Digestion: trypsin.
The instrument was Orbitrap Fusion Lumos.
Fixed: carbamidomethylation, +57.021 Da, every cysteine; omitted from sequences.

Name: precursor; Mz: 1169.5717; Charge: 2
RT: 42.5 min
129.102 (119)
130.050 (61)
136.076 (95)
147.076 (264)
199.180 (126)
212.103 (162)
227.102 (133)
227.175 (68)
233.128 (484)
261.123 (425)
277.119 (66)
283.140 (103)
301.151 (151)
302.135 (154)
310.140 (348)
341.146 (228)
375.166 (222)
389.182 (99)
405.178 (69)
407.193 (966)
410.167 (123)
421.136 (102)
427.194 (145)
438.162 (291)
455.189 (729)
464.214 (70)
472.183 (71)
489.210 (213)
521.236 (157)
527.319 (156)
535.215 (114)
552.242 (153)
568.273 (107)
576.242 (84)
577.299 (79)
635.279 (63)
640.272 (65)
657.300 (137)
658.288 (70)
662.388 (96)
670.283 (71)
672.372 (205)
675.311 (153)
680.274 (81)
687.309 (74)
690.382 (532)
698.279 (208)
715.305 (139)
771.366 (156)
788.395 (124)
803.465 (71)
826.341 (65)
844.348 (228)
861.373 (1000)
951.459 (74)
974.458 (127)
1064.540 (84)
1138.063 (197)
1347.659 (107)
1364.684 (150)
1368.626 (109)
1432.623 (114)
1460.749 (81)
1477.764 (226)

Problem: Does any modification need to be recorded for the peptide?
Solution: No.

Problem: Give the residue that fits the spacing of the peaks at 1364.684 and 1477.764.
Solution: The gap amounts to 113.080; the matching residue is leucine or isoleucine (L/I) at residue mass 113.084.

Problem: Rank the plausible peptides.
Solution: {"LIDGKYPNYNSVIPENNPYQ": "99%"}

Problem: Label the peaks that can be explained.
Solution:
mz,ion
147.076,y1
310.140,y2
407.193,y3
521.236,y4
635.279,y5
861.373,y7
974.458,y8
227.175,b2
527.319,b5
690.382,b6
1064.540,b9
1364.684,b12
1477.764,b13
130.050,y1-NH3
389.182,y3-H2O
844.348,y7-NH3
672.372,b6-H2O
1347.659,b12-NH3
1460.749,b13-NH3
199.180,a2
662.388,a6
212.103,internal PN
227.102,internal PE
233.128,internal YP-CO
261.123,internal YP
301.151,internal DGK
341.146,internal PEN
375.166,internal YPN
455.189,internal PENN
464.214,internal DGKY
489.210,internal PNYN
552.242,internal PENNP
576.242,internal PNYNS
675.311,internal PNYNSV
715.305,internal PENNPY
136.076,imm(Y)

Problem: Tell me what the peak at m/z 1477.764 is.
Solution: It is b13 at m/z 1477.764: the first 13 residues (LIDGKYPNYNSVI), charge 1+.

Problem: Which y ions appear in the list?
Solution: y1, y2, y3, y4, y5, y7 and y8.

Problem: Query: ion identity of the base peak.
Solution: For m/z 861.373, the assignment is y7: the last 7 residues (PENNPYQ), charge 1+.